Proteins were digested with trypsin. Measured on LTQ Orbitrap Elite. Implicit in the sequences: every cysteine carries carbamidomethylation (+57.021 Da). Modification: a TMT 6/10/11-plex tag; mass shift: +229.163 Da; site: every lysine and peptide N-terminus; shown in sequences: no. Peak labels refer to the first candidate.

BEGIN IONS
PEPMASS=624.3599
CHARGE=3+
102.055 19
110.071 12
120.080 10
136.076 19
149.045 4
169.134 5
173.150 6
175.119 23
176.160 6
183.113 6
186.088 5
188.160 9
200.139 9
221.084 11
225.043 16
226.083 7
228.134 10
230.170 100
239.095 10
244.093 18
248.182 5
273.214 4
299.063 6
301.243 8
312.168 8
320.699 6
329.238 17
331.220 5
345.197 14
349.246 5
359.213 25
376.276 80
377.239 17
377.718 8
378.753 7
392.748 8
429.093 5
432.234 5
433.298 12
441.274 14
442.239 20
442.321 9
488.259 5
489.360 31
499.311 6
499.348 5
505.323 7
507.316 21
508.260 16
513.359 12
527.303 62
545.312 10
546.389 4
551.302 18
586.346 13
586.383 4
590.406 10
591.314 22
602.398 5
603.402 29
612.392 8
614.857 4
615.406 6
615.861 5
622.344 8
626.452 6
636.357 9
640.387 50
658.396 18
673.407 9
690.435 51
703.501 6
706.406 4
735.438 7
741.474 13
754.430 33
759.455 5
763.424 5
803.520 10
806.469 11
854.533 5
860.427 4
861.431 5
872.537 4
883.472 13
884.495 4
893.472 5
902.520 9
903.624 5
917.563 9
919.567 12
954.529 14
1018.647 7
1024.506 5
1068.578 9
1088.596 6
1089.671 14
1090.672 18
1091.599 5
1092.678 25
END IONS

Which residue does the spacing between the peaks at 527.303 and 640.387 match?
With a residue mass of 113.084, leucine or isoleucine (L/I) matches the gap of 113.084.

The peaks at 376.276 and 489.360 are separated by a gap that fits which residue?
The interval measures 113.084 and matches leucine or isoleucine (L/I), residue mass 113.084.

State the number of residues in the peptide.
Its length is 13 residues.

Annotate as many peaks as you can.
intact tag = 230.17, y1 = 376.28, b3 = 527.30, y4 = 690.44, b4 = 640.39, b5 = 754.43, y2 = 489.36, y3 = 603.40, b1 = 359.21, Imm-E = 102.06, b6 = 883.47, y5 = 803.52, y6 = 917.56, y4-NH3 = 673.41, a4 = 612.39, a3 = 499.31, a1 = 331.22

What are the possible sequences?
EPALNEANLSNLK
Match probability: 99%
Lower-ranked matches: nothing close

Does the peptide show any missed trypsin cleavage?
Missed cleavages: none.

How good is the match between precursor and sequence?
m/z calculated: 624.3595. Resulting error: +0.7 ppm.

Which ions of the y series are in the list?
y1, y2, y3, y4, y5 and y6.